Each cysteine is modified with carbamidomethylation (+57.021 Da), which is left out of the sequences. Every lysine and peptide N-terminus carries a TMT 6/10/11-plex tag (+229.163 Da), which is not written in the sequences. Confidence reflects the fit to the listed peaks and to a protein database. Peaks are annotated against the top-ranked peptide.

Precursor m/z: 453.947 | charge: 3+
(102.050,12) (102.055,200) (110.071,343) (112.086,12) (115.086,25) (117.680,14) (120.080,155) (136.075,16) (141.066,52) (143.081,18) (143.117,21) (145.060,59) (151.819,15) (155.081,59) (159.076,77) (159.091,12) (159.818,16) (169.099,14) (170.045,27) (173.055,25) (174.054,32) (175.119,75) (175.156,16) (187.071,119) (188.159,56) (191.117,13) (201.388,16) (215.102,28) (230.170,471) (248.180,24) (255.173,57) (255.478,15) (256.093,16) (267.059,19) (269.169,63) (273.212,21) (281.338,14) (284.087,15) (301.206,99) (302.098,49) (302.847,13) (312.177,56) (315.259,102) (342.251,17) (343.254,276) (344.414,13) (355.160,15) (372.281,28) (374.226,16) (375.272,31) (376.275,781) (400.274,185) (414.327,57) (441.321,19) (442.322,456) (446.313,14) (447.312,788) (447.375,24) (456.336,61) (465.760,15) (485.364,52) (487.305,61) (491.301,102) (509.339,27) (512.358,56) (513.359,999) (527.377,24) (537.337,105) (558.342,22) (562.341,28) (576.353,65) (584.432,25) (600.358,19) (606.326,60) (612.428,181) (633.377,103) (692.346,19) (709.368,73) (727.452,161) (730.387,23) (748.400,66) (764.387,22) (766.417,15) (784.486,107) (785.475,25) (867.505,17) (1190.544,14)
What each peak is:
- y1 +K, 376.28
- y2 +A, 447.31
- y3 +E, 576.35
- y4 +G, 633.38
- y5 +D, 748.40
- b1 +L, 343.25
- b2 +V, 442.32
- b3 +A, 513.36
- b4 +V, 612.43
- b5 +D, 727.45
- y3-H2O, 558.34
- y5-H2O, 730.39
- a1, 315.26
- a2, 414.33
- a3, 485.36
- a4, 584.43
- int. DG-CO, 145.06
- int. GE-CO, 159.08
- int. DG, 173.06
- int. GE, 187.07
- int. VD, 215.10
- int. DGE-H2O, 284.09
- int. DGE, 302.10
- imm(E), 102.06
- cleaved tag, 230.17
ID: LVAVDGEAK
Posterior probability: 99%
PTMs: only the fixed ones
Elemental formula: C55[13C]8H108N12[15N]2O18
Calculated mass: 1358.8175 Da
Backbone bonds with an ion: 8 of 8
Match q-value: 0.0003
Protein: Pyridine nucleotide-disulfide oxidoreductase (EKJ_26060, A0A3T1CL81)

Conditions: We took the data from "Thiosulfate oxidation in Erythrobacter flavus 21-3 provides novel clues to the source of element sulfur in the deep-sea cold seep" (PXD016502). The biological source of the sample is Qipengyuania flava. Sample details: strain: 21-3; genome: CP032228; material: cells; genotype: wild type; medium: 2216E marine broth in artificial seawater. Proteolysis: trypsin. Acquired on Q Exactive Plus with HCD.